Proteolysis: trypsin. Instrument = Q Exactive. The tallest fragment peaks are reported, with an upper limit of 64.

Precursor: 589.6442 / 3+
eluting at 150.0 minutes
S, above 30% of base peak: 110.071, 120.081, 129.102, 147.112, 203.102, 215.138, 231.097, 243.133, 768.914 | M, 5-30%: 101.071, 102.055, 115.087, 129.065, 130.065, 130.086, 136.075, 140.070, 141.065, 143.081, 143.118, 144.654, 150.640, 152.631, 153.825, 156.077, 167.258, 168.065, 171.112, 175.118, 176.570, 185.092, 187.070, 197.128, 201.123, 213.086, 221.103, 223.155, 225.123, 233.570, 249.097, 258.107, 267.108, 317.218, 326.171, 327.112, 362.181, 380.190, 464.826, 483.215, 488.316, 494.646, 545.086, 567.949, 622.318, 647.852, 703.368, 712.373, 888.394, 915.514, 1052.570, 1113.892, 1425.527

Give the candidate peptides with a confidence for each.
TELEIEHIEQIDGLK - 99%

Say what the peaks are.
110.071 is immonium H, 203.102 is a2, 768.914 is y13^2+, 231.097 is b2, 147.112 is y1, 215.138 is EL-CO internal, 129.102 is y1-H2O, 243.133 is EL internal, 130.086 is y1-NH3, 102.055 is immonium E, 647.852 is y11^2+, 267.108 is EH internal, 317.218 is y3, 712.373 is y12^2+, 249.097 is EH-H2O internal, 380.190 is IEH internal, 703.368 is y12-H2O^2+, 362.181 is IEH-H2O internal, 143.118 is GL-CO internal, 915.514 is y8, 101.071 is immonium Q, 225.123 is EL-H2O internal, 326.171 is b3-H2O, 258.107 is EQ internal, 1052.570 is y9, 171.112 is GL internal, 213.086 is b2-H2O

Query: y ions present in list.
y1, y3, y8, y9, y11, y12 and y13.